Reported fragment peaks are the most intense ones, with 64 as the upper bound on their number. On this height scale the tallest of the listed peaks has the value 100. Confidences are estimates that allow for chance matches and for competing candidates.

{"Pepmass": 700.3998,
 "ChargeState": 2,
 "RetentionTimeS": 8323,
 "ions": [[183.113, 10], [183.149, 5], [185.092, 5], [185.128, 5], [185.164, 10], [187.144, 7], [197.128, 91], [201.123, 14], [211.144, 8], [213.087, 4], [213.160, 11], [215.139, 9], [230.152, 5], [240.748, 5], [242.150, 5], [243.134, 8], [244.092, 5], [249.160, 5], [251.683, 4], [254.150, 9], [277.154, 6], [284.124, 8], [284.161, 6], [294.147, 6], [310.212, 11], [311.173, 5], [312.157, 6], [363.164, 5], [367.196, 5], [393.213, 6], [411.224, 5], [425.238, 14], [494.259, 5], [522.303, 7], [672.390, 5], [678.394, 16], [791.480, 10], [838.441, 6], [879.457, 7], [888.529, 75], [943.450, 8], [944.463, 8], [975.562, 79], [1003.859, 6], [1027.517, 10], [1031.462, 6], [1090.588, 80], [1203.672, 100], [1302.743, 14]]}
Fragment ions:
ion	m/z
y(4)	522.303
y(6) +GV	678.394
y(7) +L	791.480
y(8) +P	888.529
y(9) +S	975.562
y(10) +D	1090.588
y(11) +I	1203.672
y(12) +V	1302.743
b(2) +PV	197.128
b(3) +I	310.212
b(4) +D	425.238
b(5)-18	494.259
int. PL-28	183.149
int. SP	185.092
int. VI-28	185.164
int. PL	211.144
int. VI	213.160
int. YI-28	249.160
int. YI	277.154
Sequence: PVIDSPLGVAYIR (99%)
Elemental formula: C65H106N16O18; Monoisotopic mass: 1398.7871 Da; Error: -1.5 ppm; Matched intensity: 74%; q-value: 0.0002; Order not fixed by the main ion series: G8-V9, A10-R13

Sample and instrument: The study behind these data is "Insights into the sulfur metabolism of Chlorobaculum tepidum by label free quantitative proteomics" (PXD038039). Sampled organism(s): Chlorobaculum tepidum TLS. Recorded for this sample: material: whole cell lysate; time: 40 hours post incubation. The digesting enzyme was trypsin. Fragmented using HCD.